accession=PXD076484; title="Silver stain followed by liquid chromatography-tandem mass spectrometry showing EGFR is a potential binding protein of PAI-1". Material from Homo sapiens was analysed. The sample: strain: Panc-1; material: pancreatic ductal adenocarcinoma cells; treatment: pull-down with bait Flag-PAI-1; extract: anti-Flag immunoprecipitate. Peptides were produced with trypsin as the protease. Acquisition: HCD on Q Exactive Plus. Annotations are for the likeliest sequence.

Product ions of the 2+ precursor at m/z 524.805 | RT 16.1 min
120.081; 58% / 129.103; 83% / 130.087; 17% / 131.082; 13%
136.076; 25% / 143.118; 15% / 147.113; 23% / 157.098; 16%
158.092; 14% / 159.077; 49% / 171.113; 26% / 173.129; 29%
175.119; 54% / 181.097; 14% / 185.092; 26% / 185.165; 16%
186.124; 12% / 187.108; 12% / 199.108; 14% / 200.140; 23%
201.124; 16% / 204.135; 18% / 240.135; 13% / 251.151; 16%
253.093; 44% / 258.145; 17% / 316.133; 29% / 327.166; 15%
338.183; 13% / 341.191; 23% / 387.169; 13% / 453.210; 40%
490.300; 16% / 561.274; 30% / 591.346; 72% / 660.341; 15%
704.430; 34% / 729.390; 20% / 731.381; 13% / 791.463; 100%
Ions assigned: 131.082 (a2), 158.092 (y1-NH3), 159.077 (b2), 175.119 (y1), 240.135 (b3-H2O), 258.145 (b3), 327.166 (b4-H2O), 490.300 (y4), 591.346 (y5), 704.430 (y6), 791.463 (y7)
Suggested sequence: TGVSITTLTR
Estimated probability: 0.99
Modifications: none
Chemical formula: C44H81N13O16
Theoretical neutral mass: 1047.5924 Da
Explained intensity: 36%
Bonds covered: 6 of 9
Taxon: Homo sapiens
Precursor neutral mass: 1047.595 Da